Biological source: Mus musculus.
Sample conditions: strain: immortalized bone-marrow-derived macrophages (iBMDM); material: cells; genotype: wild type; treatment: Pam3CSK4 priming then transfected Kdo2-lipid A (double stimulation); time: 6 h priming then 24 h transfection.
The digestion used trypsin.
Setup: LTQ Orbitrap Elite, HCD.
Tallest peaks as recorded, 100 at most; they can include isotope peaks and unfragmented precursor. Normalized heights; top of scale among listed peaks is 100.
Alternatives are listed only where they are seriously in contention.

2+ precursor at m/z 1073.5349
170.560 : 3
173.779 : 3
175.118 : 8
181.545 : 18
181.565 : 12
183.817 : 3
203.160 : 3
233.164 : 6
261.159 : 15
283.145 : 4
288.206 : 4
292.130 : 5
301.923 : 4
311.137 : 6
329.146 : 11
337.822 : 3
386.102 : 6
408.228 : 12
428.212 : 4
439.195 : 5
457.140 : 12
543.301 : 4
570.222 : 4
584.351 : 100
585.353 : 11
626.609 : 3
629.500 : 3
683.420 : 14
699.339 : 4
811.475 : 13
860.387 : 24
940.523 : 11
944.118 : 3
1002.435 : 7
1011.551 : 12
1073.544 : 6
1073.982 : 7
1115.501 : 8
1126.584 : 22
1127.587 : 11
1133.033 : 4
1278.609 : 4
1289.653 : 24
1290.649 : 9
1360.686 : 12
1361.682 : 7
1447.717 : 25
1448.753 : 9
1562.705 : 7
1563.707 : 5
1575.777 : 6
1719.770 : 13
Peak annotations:
y1 +R: 175.118
y2 +L: 288.206
y5 +PQA: 584.351
y6 +V: 683.420
y7 +Q: 811.475
y8 +E: 940.523
y9 +A: 1011.551
y10 +D: 1126.584
y11 +Y: 1289.653
y12 +A: 1360.686
y13 +S: 1447.717
y14 +Q: 1575.777
b2 +IF: 261.159
b3 +F: 408.228
b13: 1562.705
a2: 233.164
int FY-CO: 283.145
int YQ: 292.130
int FY: 311.137
int AEQ: 329.146
int AEQV: 428.212
int FYQ: 439.195
y5 M+1: 585.353
y10 M+1: 1127.587
y11 M+1: 1290.649
y12 M+1: 1361.682
b13 M+1: 1563.707
Suggested sequence: IFFYQSAYDAEQVPQALR
Chance of being right: 0.99
Close rivals: -
Modified residues: none
Molecular formula: C100H144N24O29
Monoisotopic mass: 2145.0531 Da
Matched intensity: 68%
Bonds covered: 14 of 17
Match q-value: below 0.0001
Organism: Mus musculus
Precursor neutral mass: 2145.055 Da
Order taken from the database: I1-F2, P14-A16